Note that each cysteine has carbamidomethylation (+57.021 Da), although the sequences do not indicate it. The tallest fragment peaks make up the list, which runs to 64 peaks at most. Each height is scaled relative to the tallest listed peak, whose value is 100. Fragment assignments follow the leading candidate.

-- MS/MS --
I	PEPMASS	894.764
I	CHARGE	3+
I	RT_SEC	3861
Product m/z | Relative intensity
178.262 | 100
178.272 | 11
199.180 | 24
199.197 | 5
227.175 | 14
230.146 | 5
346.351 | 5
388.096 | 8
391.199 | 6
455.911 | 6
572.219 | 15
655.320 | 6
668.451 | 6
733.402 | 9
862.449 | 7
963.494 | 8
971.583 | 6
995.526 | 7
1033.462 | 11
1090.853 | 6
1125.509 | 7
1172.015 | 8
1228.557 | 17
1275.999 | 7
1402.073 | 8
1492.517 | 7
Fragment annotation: y7+ (733.402) | y8+ +E (862.449) | y9+ +T (963.494) | y18++ (1033.462) | y20++ +NY (1172.015) | y21++ +L (1228.557) | b2+ +LI (227.175) | y2-H2O+ (230.146) | a2+ (199.180) | internal LNY (391.199)
Sequence: LILNYSPRDEEEEMTEVSLDATK [0.90]
PTMs: none | Theoretical neutral mass: 2681.2742 Da | Bond coverage: 6 of 22 | Measured neutral mass: 2681.270 Da | Order not shown by the fragments: N4-Y5, S6-M14, V17-K23

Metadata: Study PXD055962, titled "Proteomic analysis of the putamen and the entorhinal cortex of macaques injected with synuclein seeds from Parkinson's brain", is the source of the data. Experimental condition: organism: Papio (baboon). Protease: trypsin. Fragmentation by HCD; spectra measured on Orbitrap Fusion Lumos.